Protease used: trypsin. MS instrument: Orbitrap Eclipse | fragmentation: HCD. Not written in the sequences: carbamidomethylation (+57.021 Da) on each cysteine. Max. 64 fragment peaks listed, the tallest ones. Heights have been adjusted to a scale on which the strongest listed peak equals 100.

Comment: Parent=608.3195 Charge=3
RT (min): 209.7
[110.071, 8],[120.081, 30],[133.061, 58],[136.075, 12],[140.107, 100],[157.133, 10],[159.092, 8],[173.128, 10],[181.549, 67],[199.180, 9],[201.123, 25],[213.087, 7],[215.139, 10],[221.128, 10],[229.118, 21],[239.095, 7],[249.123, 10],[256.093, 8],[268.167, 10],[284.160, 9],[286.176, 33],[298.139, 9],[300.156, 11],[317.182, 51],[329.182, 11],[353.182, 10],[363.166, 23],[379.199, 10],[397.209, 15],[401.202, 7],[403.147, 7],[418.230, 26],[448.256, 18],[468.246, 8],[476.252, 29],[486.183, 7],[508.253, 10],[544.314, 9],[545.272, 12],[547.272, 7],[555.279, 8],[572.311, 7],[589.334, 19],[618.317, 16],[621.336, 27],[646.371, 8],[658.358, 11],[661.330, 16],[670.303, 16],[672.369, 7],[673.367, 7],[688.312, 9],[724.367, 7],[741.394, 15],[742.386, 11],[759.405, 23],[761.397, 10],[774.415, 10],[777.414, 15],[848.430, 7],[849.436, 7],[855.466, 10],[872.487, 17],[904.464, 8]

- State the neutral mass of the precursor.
  Neutral mass: 1821.937 Da; formula: (m/z − 1.00728) × 3.

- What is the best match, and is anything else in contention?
  #1 FTNLLTSILDSAETK[+56.0262]N: good, 90%

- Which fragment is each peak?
  133.061,y1
317.182,y2
120.081,imm(F)
476.252,b4
418.230,y3
363.166,b3
759.405,b7-H2O
589.334,b5
448.256,a4
872.487,b8-H2O
777.414,b7
300.156,y2-NH3
329.182,int. TNL
221.128,a2
249.123,b2
688.312,y6-NH3
401.202,y3-NH3
572.311,b5-NH3
672.369,b6-H2O
403.147,int. DSAE
547.272,y4

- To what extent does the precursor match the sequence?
  The calculated m/z comes out at 608.3193, for an error of +0.4 ppm.

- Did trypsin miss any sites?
  There are none.